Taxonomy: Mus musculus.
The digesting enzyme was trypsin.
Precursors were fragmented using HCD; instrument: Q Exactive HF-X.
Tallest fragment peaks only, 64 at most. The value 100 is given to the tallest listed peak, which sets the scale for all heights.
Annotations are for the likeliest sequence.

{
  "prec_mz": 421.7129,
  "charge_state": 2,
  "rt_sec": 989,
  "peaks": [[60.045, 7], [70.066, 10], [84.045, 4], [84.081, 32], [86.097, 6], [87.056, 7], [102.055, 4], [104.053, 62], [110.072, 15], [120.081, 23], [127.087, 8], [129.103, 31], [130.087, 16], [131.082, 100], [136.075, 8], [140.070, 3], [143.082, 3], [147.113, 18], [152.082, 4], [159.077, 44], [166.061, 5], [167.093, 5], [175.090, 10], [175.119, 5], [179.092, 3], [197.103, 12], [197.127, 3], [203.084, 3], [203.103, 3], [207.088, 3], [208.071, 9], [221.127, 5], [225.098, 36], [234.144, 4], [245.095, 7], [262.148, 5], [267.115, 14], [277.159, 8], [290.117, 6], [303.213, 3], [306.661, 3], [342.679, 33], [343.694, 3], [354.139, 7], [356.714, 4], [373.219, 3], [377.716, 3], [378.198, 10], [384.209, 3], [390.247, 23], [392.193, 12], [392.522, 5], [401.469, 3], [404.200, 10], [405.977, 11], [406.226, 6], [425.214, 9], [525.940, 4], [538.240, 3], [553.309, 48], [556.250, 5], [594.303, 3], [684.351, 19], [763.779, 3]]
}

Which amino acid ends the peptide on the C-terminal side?
Lysine, symbol K.

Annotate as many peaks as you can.
a2 at 131.082, imm M at 104.053, y4 at 553.309, b2 at 159.077, y5(2+) at 342.679, imm K-NH3 at 84.081, y1-H2O at 129.103, y3 at 390.247, y5 at 684.351, y1 at 147.113, y1-NH3 at 130.087, int AM-CO at 175.090, y6(2+) at 378.198, y4(2+) at 277.159, imm Y at 136.075, a1 at 60.045, b3 at 290.117, int AM at 203.084, y2 at 303.213, y3-NH3 at 373.219

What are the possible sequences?
SAMYSRK
How sure: 0.99

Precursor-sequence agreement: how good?
The error is -0.4 ppm, given a calculated m/z of 421.7131.

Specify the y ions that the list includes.
y1, y2, y3, y4, y5 and y6.